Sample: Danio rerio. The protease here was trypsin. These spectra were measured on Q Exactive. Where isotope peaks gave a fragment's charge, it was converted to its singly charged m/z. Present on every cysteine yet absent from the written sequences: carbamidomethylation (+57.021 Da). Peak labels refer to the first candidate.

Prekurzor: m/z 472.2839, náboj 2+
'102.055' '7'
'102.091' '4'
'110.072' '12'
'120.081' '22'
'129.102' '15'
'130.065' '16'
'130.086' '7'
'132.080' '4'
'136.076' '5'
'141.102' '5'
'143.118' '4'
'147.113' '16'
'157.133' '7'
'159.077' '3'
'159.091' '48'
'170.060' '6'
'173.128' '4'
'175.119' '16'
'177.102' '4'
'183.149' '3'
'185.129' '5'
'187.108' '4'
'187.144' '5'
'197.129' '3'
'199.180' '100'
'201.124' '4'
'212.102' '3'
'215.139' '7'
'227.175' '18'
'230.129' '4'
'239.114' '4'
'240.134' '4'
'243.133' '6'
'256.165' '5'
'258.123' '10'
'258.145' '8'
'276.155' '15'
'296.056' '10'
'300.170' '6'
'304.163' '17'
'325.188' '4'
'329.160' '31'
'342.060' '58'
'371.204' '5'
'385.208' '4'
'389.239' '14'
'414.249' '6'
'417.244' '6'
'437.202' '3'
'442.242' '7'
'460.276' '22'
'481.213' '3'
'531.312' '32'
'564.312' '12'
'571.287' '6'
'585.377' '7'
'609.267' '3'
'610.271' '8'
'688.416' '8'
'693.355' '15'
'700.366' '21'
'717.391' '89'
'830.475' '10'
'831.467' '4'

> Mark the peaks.
m/z 102.055: immonium E
m/z 129.102: y1-H2O
m/z 130.086: y1-NH3
m/z 147.113: y1
m/z 157.133: int. AL-CO
m/z 159.091: immonium W
m/z 185.129: int. AL
m/z 199.180: a2
m/z 215.139: int. LE-CO
m/z 227.175: b2
m/z 230.129: int. WA-CO
m/z 243.133: int. LE
m/z 256.165: int. AAL
m/z 258.123: int. WA
m/z 258.145: y2-H2O
m/z 276.155: y2
m/z 300.170: int. LW
m/z 329.160: int. WAA
m/z 371.204: int. LWA
m/z 385.208: int. AALE
m/z 389.239: y3
m/z 442.242: int. LWAA
m/z 460.276: y4
m/z 531.312: y5
m/z 700.366: y6-NH3
m/z 717.391: y6
m/z 830.475: y7

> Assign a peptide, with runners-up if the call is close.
{"LLWAALEK": "secure, 99%"}

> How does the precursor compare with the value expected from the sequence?
A theoretical m/z of 472.2842 puts the error at -0.6 ppm.